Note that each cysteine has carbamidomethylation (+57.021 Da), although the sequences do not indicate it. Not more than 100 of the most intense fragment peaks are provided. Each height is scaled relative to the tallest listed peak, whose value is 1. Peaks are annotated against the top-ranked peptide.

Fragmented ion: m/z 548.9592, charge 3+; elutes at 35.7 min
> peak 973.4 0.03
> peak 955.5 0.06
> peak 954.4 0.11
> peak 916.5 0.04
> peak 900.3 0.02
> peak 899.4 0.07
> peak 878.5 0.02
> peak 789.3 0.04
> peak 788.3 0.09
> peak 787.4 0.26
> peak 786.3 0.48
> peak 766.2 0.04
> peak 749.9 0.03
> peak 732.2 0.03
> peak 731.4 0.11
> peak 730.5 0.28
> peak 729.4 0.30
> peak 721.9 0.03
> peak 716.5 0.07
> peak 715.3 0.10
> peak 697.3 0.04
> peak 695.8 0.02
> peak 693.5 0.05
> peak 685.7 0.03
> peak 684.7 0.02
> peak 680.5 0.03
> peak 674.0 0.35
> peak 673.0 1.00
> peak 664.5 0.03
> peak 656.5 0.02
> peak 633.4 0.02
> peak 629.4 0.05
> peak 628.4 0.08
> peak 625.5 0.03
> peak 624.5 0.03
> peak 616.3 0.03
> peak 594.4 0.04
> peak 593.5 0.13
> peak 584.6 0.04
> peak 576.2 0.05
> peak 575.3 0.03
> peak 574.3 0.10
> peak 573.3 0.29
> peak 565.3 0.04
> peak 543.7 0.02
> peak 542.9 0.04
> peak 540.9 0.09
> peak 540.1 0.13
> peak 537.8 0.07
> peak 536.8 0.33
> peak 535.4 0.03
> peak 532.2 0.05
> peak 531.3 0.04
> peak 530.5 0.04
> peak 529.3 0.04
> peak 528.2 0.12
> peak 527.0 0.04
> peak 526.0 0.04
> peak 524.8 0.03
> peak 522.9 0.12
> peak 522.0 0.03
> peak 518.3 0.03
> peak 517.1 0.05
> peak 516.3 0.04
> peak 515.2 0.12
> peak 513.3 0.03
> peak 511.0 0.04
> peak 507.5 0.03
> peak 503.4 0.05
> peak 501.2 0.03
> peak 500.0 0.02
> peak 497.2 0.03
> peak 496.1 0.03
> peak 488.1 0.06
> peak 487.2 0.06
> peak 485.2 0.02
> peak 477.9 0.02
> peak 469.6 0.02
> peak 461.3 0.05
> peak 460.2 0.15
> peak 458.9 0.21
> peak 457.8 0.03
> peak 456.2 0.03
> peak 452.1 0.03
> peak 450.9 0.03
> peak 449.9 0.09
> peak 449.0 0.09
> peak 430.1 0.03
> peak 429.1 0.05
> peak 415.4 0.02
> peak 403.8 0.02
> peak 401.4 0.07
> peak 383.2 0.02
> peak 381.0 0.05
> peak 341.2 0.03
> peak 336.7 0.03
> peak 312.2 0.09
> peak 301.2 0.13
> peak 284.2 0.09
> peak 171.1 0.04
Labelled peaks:
- 460.2: y4
- 573.3: y5
- 729.4: y7
- 673.0: y12++
- 449.0: y12+++
- 301.2: b4
- 458.9: b9++
- 973.4: b10
- 536.8: b11++
- 593.5: b12++
- 528.2: b11-NH3++ or b11-H2O++
- 461.3: y4 iso1
- 574.3: y5 iso1
Top hit: GGADPDKFQGVIAELK (secure, 99%)
Mods: none
Elemental formula: C73H117N19O24
Precursor error: +2.4 ppm
Matched intensity: 36%
Bond coverage: 5 of 15
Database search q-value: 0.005
Protein: Collagen alpha-1(XVIII) chain (COL18A1, P39060)
Residues: 624-639
Specificity: one end was not made by the enzyme

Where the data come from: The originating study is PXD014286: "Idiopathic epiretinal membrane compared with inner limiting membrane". Species: Homo sapiens. The proteins were cleaved with trypsin. Mass spectrometer: Orbitrap Fusion. Fragmentation method: CID. Fragment m/z values are accurate only to about 0.5.